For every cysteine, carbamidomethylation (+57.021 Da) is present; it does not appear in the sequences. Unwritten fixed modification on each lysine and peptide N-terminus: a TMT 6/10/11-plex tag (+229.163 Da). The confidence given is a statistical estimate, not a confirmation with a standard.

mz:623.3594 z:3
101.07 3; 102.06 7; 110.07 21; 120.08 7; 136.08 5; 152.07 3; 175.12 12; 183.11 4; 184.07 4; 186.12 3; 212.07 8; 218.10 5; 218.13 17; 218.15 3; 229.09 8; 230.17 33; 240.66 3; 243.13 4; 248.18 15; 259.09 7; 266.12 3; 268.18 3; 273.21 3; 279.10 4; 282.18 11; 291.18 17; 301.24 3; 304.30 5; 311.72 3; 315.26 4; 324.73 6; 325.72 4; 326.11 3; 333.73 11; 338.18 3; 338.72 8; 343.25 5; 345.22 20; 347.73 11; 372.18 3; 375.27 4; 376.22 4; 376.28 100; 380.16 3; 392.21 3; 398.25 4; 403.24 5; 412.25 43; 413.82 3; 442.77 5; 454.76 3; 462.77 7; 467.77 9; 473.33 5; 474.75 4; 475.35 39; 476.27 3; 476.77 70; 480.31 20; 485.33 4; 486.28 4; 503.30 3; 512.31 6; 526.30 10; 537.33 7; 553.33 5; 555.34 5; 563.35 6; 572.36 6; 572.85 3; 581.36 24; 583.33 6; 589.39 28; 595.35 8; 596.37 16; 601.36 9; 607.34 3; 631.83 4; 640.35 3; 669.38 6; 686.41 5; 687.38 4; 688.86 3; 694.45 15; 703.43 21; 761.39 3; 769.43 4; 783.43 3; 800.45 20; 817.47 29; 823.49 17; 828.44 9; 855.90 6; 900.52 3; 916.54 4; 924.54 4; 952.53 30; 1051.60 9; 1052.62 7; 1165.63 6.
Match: LHTLEEVNNNVK
Estimated confidence: 0.99
Theoretical neutral mass: 1867.0569 Da; Precursor error: -0.3 ppm; Intensity explained: 67%; Bond coverage: 11 of 11; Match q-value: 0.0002; Observed mass: 1867.056 Da; Residues the ladder does not order: none
Annotation: 376.28 [y1]; 476.77 [b6 2+]; 412.25 [b5 2+]; 475.35 [y2]; 230.17 [whole tag]; 952.53 [b6]; 817.47 [y5]; 589.39 [y3]; 581.36 [b3]; 110.07 [H immonium]; 703.43 [y4]; 800.45 [y5-NH3]; 480.31 [b2]; 823.49 [b5]; 291.18 [b3 2+]; 694.45 [b4]; 347.73 [b4 2+]; 282.18 [b3-H2O 2+]; 526.30 [b7 2+]; 1051.60 [b7]; 467.77 [b6-H2O 2+]; 229.09 [int(NN)]; 338.72 [b4-H2O 2+]; 259.09 [int(EE)]; 102.06 [E immonium]; 572.36 [y3-NH3]; 1165.63 [b8]; 583.33 [b8 2+]; 563.35 [b3-H2O]; 686.41 [y4-NH3]; 343.25 [b1]; 403.24 [b5-H2O 2+]; 243.13 [int(LE)]; 916.54 [y6]; 631.83 [b9-NH3 2+]; 315.26 [a1]; 924.54 [a6]; 240.66 [b2 2+]; 372.18 [int(LEE)]; 640.35 [b9 2+]; 688.86 [b10-NH3 2+]

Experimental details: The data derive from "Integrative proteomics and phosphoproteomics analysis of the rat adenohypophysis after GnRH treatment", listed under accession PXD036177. This sample is of Rattus norvegicus origin. Experimental condition: material: adenohypophysis; multiplexed conditions: negative control and GnRH (gonadorelin) treated. Cleaved with trypsin. Measured on Q Exactive HF (HCD).